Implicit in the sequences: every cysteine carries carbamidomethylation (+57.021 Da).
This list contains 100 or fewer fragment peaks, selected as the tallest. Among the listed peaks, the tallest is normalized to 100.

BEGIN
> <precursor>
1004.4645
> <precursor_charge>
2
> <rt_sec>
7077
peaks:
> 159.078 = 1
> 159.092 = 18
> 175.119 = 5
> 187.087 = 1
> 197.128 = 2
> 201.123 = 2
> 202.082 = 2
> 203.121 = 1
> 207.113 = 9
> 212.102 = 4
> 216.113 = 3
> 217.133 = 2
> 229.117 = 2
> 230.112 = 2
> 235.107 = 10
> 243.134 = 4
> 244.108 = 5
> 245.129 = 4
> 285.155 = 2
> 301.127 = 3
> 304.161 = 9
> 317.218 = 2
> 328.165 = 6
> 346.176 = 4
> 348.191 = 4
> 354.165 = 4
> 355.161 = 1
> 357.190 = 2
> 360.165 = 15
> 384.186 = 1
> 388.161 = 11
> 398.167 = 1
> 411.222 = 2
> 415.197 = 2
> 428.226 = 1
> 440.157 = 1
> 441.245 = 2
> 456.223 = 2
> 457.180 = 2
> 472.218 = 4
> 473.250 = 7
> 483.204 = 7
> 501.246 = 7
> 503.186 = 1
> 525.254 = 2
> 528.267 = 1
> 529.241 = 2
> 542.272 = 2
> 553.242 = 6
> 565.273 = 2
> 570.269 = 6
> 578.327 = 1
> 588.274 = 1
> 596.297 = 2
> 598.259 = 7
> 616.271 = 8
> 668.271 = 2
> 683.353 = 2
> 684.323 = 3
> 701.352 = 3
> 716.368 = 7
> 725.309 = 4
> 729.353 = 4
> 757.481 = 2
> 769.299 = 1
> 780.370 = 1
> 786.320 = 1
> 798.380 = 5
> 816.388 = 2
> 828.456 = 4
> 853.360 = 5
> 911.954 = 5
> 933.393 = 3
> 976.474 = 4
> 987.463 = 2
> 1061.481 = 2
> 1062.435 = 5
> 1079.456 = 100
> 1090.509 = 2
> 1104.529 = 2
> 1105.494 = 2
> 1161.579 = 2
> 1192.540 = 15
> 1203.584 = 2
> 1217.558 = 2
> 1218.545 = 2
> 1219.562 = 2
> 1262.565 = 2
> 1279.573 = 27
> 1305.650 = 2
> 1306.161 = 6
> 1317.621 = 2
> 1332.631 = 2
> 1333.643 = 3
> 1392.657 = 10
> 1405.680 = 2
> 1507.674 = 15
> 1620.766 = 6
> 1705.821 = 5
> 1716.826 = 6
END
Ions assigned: 565.273 y5, 725.309 y6 +C, 853.360 y7 +Q, 1079.456 y9 +PE, 1192.540 y10 +I, 1279.573 y11 +S, 1392.657 y12 +L, 1507.674 y13 +D, 1620.766 y14 +L, 202.082 b3 +SGG, 388.161 b4 +W, 501.246 b5 +L, 616.271 b6 +D, 729.353 b7 +L, 816.388 b8 +S, 1062.435 y9-NH3, 598.259 b6-H2O, 798.380 b8-H2O, 360.165 a4, 473.250 a5, 588.274 a6, 201.123 LS internal, 216.113 GW-CO internal, 229.117 LD internal, 244.108 GW internal, 301.127 GGW internal, 355.161 PEQ internal, 357.190 GWL internal, 415.197 WLD internal, 472.218 GWLD internal, 786.320 PEQCRD internal, 159.092 immonium W
Shortlist: {"SGGWLDLSIPEQCRDFAG": "99%"}
Modifications: only the fixed ones
Calculated mass: 2006.9156 Da
Precursor error: -0.6 ppm
Share of listed intensity explained: 60%
Bonds covered: 10 of 17
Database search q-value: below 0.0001
From protein: YARHG domain-containing protein (SPO3001, Q5LP49)
Protein positions: 168-185
Species: Ruegeria pomeroyi
Order taken from the database: S1-G3, P10-E11, R14-G18
Probably mixed in: SFLAGNTGAQAGGWFSKEINGPEDFNGLK, 3+, precursor 1004.82. Ions: 235.107 b2, 317.218 y3, 348.191 b3, 578.327 y5, 976.474 y9, 1090.509 y10

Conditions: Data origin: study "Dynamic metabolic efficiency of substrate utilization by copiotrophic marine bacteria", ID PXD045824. The study's record names Alteromonas macleodii and Ruegeria pomeroyi DSS-3. Recorded for this sample: strain: DSS-3; material: cells; medium: acetate. Protease for the digest: trypsin. Acquisition instrument: Orbitrap Fusion.